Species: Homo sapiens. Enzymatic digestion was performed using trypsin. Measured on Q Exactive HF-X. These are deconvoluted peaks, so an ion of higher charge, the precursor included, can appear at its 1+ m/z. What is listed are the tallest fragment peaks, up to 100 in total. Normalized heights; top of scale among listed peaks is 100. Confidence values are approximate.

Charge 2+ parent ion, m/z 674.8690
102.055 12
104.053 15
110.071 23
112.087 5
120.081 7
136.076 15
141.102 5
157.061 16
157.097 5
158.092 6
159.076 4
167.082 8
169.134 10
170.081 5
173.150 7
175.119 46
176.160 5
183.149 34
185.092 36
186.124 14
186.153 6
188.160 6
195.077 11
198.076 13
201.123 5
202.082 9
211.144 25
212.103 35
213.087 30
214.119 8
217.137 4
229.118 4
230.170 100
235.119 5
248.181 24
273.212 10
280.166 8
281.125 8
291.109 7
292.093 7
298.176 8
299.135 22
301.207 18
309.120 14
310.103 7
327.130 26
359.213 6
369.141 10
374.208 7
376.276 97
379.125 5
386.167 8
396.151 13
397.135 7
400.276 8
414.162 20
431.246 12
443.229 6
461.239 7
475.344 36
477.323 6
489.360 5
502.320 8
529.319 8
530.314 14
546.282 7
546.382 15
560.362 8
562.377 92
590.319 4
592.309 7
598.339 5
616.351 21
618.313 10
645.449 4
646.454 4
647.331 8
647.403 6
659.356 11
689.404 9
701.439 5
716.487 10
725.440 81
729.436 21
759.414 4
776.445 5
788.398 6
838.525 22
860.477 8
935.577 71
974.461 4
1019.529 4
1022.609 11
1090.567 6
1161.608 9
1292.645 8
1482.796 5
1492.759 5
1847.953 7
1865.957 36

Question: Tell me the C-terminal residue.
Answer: K, that is, lysine.

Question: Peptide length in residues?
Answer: Length: 10 residues.

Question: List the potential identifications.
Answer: DPNSPLYSVK(tmt)
Estimated confidence: 99%

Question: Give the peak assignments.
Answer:
| m/z | ion |
|---|---|
| 230.170 | tag ion |
| 376.276 | y1 |
| 562.377 | y3 |
| 725.440 | y4 |
| 935.577 | y6 |
| 475.344 | y2 |
| 185.092 | a2 |
| 212.103 | int(PN) |
| 183.149 | int(PL-CO) |
| 213.087 | b2 |
| 327.130 | b3 |
| 211.144 | int(PL) |
| 299.135 | a3 |
| 838.525 | y5 |
| 414.162 | b4 |
| 136.076 | imm Y |
| 309.120 | b3-H2O |
| 396.151 | b4-H2O |
| 1022.609 | y7 |
| 195.077 | b2-H2O |
| 202.082 | int(NS) |
| 280.166 | int(SPL-H2O) |
| 298.176 | int(SPL) |
| 386.167 | a4 |
| 310.103 | b3-NH3 |
| 397.135 | b4-NH3 |
| 461.239 | int(SPLY) |
| 374.208 | int(PLY) |

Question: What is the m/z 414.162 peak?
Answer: m/z 414.162 = b4; the first 4 residues (DPNS), charge 1+.

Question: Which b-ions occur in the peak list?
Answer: b2, b3 and b4.

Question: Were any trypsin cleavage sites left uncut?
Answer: Missed cleavages: none.

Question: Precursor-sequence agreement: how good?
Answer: Since the calculated m/z is 674.8691, the error works out to -0.2 ppm.